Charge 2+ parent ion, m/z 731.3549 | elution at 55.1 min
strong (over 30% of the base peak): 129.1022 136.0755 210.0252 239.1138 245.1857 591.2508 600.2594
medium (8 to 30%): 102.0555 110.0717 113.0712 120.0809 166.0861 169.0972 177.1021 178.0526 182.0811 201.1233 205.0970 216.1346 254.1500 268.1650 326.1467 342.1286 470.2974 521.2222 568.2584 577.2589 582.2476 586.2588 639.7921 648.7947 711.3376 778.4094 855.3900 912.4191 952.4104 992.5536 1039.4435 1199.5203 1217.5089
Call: THSLGGGTGSGM[Oxidation]GTLL
P(correct): 0.90
Modified residues: oxidation on M12
Theoretical neutral mass: 1460.6929 Da
Matched intensity: 28%
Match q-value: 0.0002
Precursor neutral mass: 1460.695 Da
Peaks accounted for: immonium H (110.0717) | b2 (239.1138) | y2 (245.1857) | b3 (326.1467) | b12-H2O++ (521.2222) | b14-H2O++ (600.2594) | b8 (711.3376) | b10 (855.3900) | b11 (912.4191) | b14-H2O (1199.5203) | b14 (1217.5089)

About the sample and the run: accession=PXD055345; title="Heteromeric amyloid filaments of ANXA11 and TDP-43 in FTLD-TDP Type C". The sample comes from Homo sapiens. Recorded for this sample: material: prefrontal cortex, sarkosyl-insoluble filament extract; clinical group: FTLD-TDP type C; extract: sarkosyl-insoluble, chymotrypsin digest; fraction: 2. Digest: chymotrypsin. Spectra from Q Exactive Plus, fragmentation method HCD.